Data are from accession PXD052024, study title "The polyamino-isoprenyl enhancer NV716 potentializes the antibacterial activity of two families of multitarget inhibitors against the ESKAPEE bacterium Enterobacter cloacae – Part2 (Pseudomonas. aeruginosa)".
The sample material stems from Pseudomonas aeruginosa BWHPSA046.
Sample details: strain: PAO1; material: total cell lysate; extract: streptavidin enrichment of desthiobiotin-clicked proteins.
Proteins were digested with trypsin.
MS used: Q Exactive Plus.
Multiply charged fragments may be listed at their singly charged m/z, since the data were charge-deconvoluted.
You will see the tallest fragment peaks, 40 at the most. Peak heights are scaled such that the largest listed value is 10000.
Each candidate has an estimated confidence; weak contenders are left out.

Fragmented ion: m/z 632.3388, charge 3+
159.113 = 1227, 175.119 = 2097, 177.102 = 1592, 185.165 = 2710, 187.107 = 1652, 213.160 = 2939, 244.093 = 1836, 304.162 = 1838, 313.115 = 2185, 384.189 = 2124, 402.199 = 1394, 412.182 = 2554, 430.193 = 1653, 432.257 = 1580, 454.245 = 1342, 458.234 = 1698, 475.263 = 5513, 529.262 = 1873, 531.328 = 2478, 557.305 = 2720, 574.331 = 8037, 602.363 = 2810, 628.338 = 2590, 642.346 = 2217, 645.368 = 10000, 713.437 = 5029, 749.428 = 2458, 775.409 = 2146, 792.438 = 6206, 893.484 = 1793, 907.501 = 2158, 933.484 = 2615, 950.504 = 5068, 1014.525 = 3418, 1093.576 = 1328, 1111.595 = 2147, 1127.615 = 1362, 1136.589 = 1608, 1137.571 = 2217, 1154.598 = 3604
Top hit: AGDSVVLVGFGTFAVK[+43.0058]ER
Reliability: good
Close rivals: -
Modifications: carbamylation on K16
Formula: C85H135N23O26
Calculated mass: 1893.9949 Da
Intensity explained: 73%
Stretches of unproven order: A1-D3, S4-V5, G9-F10
Identified fragments:
159.113 = 1227 [internal SV-CO], 175.119 = 2097 [y1], 177.102 = 1592 [n/a], 185.165 = 2710 [internal VL-CO], 187.107 = 1652 [internal SV], 213.160 = 2939 [internal VL], 244.093 = 1836 [b3], 304.162 = 1838 [y2], 313.115 = 2185 [b4-H2O], 384.189 = 2124 [n/a], 402.199 = 1394 [a5], 412.182 = 2554 [b5-H2O], 430.193 = 1653 [b5], 432.257 = 1580 [n/a], 454.245 = 1342 [n/a], 458.234 = 1698 [y3-NH3], 475.263 = 5513 [y3], 529.262 = 1873 [b6], 531.328 = 2478 [n/a], 557.305 = 2720 [y4-NH3], 574.331 = 8037 [y4], 602.363 = 2810 [n/a], 628.338 = 2590 [y5-NH3], 642.346 = 2217 [b7], 645.368 = 10000 [y5], 713.437 = 5029 [n/a], 749.428 = 2458 [n/a], 775.409 = 2146 [y6-NH3], 792.438 = 6206 [y6], 893.484 = 1793 [y7], 907.501 = 2158 [n/a], 933.484 = 2615 [y8-NH3], 950.504 = 5068 [y8], 1014.525 = 3418 [n/a], 1093.576 = 1328 [n/a], 1111.595 = 2147 [n/a], 1127.615 = 1362 [n/a], 1136.589 = 1608 [y10-H2O], 1137.571 = 2217 [y10-NH3], 1154.598 = 3604 [y10]